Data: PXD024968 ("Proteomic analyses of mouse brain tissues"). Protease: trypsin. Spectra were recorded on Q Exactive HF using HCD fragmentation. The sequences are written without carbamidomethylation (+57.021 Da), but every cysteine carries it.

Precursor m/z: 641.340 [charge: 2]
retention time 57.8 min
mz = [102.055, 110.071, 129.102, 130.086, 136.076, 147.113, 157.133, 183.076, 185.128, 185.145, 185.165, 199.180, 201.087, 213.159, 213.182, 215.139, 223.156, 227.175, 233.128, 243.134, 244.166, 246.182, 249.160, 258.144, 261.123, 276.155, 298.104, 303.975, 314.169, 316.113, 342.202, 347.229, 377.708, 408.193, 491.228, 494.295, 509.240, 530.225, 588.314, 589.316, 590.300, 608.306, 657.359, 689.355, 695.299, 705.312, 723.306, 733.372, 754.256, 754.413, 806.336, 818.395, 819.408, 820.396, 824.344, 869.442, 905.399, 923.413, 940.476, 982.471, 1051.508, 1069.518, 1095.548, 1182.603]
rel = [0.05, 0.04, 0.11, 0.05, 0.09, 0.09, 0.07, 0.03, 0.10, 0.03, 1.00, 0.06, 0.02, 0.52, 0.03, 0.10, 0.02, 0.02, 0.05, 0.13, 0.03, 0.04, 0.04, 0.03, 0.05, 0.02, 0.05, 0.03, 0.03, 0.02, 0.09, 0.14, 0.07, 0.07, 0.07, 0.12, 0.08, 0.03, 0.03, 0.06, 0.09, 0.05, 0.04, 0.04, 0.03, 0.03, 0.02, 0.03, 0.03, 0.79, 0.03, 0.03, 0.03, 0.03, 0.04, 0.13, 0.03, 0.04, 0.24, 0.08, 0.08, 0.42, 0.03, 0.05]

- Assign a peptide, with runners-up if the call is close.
  VLEADPYFTVK (99%)

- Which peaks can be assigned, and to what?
  102.055 (immonium E), 129.102 (y1-H2O), 130.086 (y1-NH3), 136.076 (immonium Y), 147.113 (y1), 183.076 (EA-H2O internal), 185.165 (a2), 201.087 (EA internal), 213.159 (b2), 215.139 (LE-CO internal), 233.128 (PY-CO internal), 243.134 (LE internal), 246.182 (y2), 261.123 (PY internal), 298.104 (EAD-H2O internal), 314.169 (LEA internal), 316.113 (EAD internal), 342.202 (b3), 347.229 (y3), 377.708 (y6 2+), 408.193 (PYF internal), 494.295 (y4), 509.240 (PYFT internal), 608.306 (PYFTV internal), 657.359 (y5), 754.413 (y6), 869.442 (y7), 940.476 (y8), 1051.508 (y9-H2O), 1069.518 (y9), 1182.603 (y10)

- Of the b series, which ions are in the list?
  b2 and b3.

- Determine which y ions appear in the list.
  y1, y2, y3, y4, y5, y6, y7, y8, y9 and y10.

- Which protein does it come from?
  Titin (Ttn, A2ASS6), residues 13447 to 13457.

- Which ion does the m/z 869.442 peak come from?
  Peak at m/z 869.442, assigned y7: the last 7 residues (DPYFTVK), charge 1+.